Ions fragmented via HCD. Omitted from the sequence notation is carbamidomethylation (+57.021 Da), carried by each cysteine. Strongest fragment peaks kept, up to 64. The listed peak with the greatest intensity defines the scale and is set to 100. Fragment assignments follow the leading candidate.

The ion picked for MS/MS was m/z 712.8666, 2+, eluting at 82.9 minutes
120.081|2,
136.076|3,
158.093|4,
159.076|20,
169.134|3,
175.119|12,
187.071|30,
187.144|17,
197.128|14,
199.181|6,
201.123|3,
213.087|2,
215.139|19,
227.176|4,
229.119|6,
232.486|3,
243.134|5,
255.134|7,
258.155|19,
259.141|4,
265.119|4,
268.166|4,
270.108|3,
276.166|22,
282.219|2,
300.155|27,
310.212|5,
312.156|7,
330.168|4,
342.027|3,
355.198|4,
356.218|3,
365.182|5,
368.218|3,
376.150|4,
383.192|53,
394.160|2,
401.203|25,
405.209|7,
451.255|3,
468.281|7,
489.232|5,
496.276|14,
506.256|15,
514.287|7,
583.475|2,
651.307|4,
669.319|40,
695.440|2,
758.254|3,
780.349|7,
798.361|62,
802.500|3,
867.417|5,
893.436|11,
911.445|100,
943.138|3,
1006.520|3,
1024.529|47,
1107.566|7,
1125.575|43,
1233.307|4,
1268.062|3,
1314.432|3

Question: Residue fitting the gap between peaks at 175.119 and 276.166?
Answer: The residue matching the gap of 101.047 is threonine (T), residue mass 101.048.

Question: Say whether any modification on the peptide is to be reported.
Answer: No, nothing to report.

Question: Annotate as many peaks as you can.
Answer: y1 +R at 175.119, y2 +T at 276.166, y3 +E at 405.209, y4 +T at 506.256, y5 +Y at 669.319, y6 +E at 798.361, y7 +L at 911.445, y8 +L at 1024.529, y9 +T at 1125.575, b2 +DA at 187.071, b3 +L at 300.155, b4 +T at 401.203, b5 +L at 514.287, y1-NH3 at 158.093, y2-H2O at 258.155, y2-NH3 at 259.141, y4-NH3 at 489.232, y5-H2O at 651.307, y6-H2O at 780.349, y7-H2O at 893.436, y8-H2O at 1006.520, y9-H2O at 1107.566, b4-H2O at 383.192, b5-H2O at 496.276, a2 at 159.076, int. LT-CO at 187.144, int. LT-H2O at 197.128, int. LL-CO at 199.181, int. LT at 215.139, int. LL at 227.176, int. LE at 243.134, int. YT at 265.119, int. LLE at 356.218, int. EYT-H2O at 376.150, int. EYT at 394.160, immonium Y at 136.076

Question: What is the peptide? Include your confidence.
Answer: DALTLLEYTETR (0.99)

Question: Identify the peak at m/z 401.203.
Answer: m/z 401.203 corresponds to b4, i.e. the first 4 residues (DALT), charge 1+.

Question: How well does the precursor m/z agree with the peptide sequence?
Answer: That is an error of -0.6 ppm, since the calculated m/z is 712.8670.

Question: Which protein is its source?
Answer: CDK5 regulatory subunit-associated protein 3 (CDK5RAP3, Q96JB5), residues 339 to 350.

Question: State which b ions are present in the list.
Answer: b2, b3, b4 and b5.